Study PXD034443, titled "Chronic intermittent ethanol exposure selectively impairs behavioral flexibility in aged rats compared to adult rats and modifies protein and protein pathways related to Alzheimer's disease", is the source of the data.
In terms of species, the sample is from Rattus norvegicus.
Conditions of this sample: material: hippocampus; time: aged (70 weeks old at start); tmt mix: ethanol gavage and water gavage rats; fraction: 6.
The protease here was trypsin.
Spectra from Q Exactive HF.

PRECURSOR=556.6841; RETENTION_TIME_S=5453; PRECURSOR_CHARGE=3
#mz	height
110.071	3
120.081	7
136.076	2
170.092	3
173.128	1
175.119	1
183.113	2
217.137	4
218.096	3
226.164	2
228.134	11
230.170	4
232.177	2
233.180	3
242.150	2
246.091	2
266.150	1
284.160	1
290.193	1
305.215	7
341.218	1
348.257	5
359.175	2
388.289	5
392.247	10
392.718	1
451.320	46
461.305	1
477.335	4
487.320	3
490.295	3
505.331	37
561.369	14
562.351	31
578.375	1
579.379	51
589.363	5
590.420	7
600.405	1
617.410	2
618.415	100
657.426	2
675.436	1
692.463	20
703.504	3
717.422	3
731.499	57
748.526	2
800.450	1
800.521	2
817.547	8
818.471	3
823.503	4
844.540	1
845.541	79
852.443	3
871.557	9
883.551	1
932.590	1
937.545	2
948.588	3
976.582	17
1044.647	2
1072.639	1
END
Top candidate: [TMTpro]-SLLLNMLQK[TMTpro] (0.99)
Modified residues: a TMTpro tag on the N-terminus and a TMTpro tag on K9
Theoretical neutral mass: 1667.0301 Da
Share of listed intensity explained: 86%
Bonds covered: 8 of 8
Protein: Cap binding complex dependent translation initiation factor (Ctif, D3ZD47)
Taxon: Rattus norvegicus
Measured neutral mass: 1667.030 Da
Order not fixed by the main ion series: none
Peak annotations:
mz,ion
618.415,b3
845.541,b5
731.499,b4
579.379,y2
451.320,y1
505.331,b2
562.351,y2-NH3
692.463,y3
976.582,b6
561.369,y2-H2O
228.134,int LN
392.247,b1
817.547,a5
305.215,intact tag
590.420,a3
823.503,y4
477.335,a2
487.320,b2-H2O
218.096,int NM-CO
703.504,a4
948.588,a6
246.091,int NM
359.175,int LNM
226.164,y1++
242.150,int LQ
937.545,y5
290.193,y2++
1072.639,b7-NH3
341.218,int LLN
600.405,b3-H2O
675.436,y3-NH3